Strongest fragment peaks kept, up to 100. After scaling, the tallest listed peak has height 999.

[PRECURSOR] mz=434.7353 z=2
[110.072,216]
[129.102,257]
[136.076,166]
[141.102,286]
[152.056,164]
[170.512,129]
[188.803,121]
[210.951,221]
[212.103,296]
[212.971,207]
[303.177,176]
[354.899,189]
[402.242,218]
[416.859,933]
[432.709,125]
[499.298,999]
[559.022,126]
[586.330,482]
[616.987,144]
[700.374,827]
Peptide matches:
- APNSPVAGR, 99%
Chemical formula: C36H61N13O12 | Calculated mass: 867.4563 Da | Matched intensity: 52% | Backbone bonds with an ion: 5 of 8 | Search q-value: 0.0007 | Protein's organism: Escherichia coli | Measured neutral mass: 867.456 Da | Order not fixed by the main ion series: A1-P2, A7-R9
Labelled peaks: {"a2": 141.102, "int. PN": 212.103, "y3": 303.177, "y4": 402.242, "y5": 499.298, "y6": 586.330, "y7": 700.374}

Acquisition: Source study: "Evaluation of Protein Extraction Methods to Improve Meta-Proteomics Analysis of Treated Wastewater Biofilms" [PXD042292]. Digestion was done with trypsin. Acquired on Q Exactive HF.